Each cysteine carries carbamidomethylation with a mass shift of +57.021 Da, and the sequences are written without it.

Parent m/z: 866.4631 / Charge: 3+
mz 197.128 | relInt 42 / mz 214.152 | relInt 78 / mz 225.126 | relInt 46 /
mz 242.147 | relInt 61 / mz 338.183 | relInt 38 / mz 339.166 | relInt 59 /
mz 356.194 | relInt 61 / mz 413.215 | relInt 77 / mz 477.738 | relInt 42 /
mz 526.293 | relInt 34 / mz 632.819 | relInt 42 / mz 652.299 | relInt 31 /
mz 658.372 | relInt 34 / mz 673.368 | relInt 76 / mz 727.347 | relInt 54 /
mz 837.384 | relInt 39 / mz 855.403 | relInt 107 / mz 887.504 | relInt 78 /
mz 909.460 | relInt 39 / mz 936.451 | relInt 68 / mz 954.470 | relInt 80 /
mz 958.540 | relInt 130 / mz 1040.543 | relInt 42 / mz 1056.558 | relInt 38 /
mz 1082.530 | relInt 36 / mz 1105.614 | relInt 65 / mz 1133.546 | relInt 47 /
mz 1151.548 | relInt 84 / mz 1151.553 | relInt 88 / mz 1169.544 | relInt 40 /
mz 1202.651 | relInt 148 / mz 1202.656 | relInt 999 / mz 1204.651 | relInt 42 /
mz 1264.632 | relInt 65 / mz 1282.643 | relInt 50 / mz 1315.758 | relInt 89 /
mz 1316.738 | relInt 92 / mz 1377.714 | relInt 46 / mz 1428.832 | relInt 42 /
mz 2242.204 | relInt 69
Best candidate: QINPDTWVQSLLPFATIFLHEK, 99%
Modifications: none; Chemical formula: C123H185N29O33; Monoisotopic mass: 2596.3690 Da; Error: -0.6 ppm; Backbone bonds with an ion: 14 of 21; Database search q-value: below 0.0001; Precursor neutral mass: 2596.367 Da; Order not shown by the fragments: Q1-I2, P4-W7, T16-I17, H20-K22
Peak annotations: y3 413.215, y4 526.293, y5 673.368, y7 887.504, y8 958.540, y9 1105.614, y10 1202.656, y11 1315.758, y11²⁺ 658.372, y12 1428.832, y19 2242.204, b2 242.147, b3 356.194, b7 855.403, b8 954.470, b9 1082.530, b10 1169.544, b11 1282.643, b2-NH3 225.126, b3-H2O 338.183, b3-NH3 339.166, b6-NH3 652.299, b7-H2O 837.384, b8-H2O 936.451, b10-H2O 1151.548, b11-H2O 1264.632, b12-H2O 1377.714, a2 214.152, PDTWVQ internal 727.347

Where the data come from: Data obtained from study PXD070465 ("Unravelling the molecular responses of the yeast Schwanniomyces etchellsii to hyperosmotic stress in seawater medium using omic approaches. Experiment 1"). Sample details: organism: Schwanniomyces etchellsii; strain: CECT 11406; material: yeast cells. Digestion enzyme: trypsin. What were the spectra measured on? TripleTOF 6600+.